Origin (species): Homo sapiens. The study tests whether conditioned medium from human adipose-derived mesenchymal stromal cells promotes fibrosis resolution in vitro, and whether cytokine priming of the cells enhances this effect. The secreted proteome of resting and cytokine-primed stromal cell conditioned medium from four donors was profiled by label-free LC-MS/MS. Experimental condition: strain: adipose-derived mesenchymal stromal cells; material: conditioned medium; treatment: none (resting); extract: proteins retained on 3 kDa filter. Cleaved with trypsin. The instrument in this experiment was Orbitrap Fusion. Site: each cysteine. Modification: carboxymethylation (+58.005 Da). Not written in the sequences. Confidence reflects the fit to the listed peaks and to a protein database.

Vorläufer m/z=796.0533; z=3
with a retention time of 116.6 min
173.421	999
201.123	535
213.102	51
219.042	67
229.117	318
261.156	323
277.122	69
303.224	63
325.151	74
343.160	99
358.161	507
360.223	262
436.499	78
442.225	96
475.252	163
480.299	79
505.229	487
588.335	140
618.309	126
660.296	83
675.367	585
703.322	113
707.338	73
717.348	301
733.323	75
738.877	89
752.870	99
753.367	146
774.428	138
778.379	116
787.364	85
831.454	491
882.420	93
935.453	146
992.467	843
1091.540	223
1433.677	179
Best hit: DIEFIYTAPSSAVCGVSLDVGGK, 0.99
Mods: only the fixed ones | Elemental formula: C105H164N24O37S | Precursor error: -1.2 ppm | Matched intensity: 76% | Cleavages seen: 15 of 22 | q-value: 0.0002 | From protein: Metalloproteinase inhibitor 2 (TIMP2, P16035) | Residues: 85-107 | Organism: Homo sapiens | Order not shown by the fragments: D1-I2, Y6-T7, P9-A12, G21-K23
Ions assigned:
m/z 261.156: y3 +GGK
m/z 360.223: y4 +V
m/z 475.252: y5 +D
m/z 588.335: y6 +L
m/z 675.367: y7 +S
m/z 774.428: y8 +V
m/z 831.454: y9 +G
m/z 992.467: y10 +C
m/z 1091.540: y11 +V
m/z 1433.677: y15
m/z 717.348: y15++
m/z 752.870: y16++ +A
m/z 229.117: b2 +DI
m/z 358.161: b3 +E
m/z 505.229: b4 +F
m/z 618.309: b5 +I
m/z 882.420: b7 +YT
m/z 935.453: b8-H2O
m/z 201.123: a2
m/z 219.042: internal CG
m/z 343.160: internal APSS
m/z 442.225: internal PSSAV
m/z 753.367: y16++ 13C